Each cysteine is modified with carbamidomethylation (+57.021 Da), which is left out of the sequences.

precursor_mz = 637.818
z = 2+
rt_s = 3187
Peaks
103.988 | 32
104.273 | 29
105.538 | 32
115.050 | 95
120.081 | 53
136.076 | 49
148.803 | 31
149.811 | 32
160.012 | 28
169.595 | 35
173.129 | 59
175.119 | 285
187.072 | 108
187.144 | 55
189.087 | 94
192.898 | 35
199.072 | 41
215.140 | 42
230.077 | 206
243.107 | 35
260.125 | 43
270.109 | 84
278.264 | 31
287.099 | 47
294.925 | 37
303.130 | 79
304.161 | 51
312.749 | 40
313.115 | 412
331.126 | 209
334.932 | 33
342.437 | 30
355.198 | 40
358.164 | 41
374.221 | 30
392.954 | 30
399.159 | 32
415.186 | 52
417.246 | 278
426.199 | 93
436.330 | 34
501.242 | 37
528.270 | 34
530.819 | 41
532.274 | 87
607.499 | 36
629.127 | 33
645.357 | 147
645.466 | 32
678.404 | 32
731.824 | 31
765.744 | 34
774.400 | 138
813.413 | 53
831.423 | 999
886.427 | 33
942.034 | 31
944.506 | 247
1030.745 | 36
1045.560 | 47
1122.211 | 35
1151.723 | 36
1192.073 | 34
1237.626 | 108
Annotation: 115.050 = b1, 175.119 = y1, 187.072 = internal-GE, 187.144 = internal-TL-28, 215.140 = internal-TL, 230.077 = b2, 303.130 = a3, 304.161 = y2, 313.115 = b3-18, 331.126 = b3, 358.164 = internal-ELD, 415.186 = internal-GELD, 417.246 = y3, 426.199 = b4-18, 532.274 = y4, 645.357 = y5, 774.400 = y6, 813.413 = y7-18, 831.423 = y7, 944.506 = y8, 1045.560 = y9
Interpretation: (+43.01)-ADTLGELDLER
Probability correct: 0.99
Mods: carbamylation on the N-terminus; Monoisotopic mass: 1273.6150 Da; Explained intensity: 68%; Precursor neutral mass: 1273.621 Da

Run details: Sampled organism(s): Homo sapiens. Recorded for this sample: clinical group: histologically normal; time: adult; material: kidney; extract: basic reversed-phase peptide fractionation; method: basic reversed-phase fractionation, LTQ Orbitrap Velos; fraction: 23. Protease used: trypsin. Note that fragmentation was by HCD.